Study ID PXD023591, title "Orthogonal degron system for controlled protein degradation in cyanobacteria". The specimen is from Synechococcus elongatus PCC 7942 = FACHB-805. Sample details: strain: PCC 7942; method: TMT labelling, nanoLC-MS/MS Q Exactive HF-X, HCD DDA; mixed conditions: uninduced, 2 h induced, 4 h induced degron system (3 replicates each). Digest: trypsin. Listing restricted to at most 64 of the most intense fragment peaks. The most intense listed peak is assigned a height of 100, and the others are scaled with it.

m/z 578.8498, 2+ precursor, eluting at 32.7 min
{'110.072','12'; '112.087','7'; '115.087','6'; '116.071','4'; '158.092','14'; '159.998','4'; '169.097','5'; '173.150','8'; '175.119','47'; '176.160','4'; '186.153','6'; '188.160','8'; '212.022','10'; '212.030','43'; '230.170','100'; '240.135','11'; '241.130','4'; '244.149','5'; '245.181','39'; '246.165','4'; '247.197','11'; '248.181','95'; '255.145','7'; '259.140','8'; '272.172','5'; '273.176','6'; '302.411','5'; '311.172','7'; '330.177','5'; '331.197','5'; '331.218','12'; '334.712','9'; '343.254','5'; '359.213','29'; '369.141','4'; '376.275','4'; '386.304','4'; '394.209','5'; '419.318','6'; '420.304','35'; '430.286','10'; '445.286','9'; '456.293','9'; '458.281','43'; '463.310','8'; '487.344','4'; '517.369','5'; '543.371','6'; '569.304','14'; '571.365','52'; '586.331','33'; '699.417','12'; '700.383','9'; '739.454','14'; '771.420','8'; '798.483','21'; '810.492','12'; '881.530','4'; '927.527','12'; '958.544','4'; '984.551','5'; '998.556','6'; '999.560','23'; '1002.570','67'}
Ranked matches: {"(tmt)-EVIPAAATR": "near certain, 99%"}
Elemental formula: C48[13C]4H90N13[15N]O15 | Backbone bonds with an ion: 7 of 8 | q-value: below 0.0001 | From protein: Glucose-1-phosphate adenylyltransferase (glgC, Q31QN4) | Precursor neutral mass: 1155.685 Da | Order taken from the database: P4-A5
Ions assigned:
| m/z | ion |
|---|---|
| 112.087 | imm(R-NH3) |
| 158.092 | y1-NH3 |
| 175.119 | y1 |
| 230.170 | cleaved tag |
| 240.135 | int PAA |
| 259.140 | y2-NH3 |
| 311.172 | int PAAA |
| 330.177 | y3-NH3 |
| 331.218 | a1 |
| 359.213 | b1 |
| 430.286 | a2 |
| 458.281 | b2 |
| 543.371 | a3 |
| 569.304 | y6-NH3 |
| 571.365 | b3 |
| 586.331 | y6 |
| 699.417 | y7 |
| 739.454 | b5 |
| 798.483 | y8 |
| 810.492 | b6 |
| 881.530 | b7 |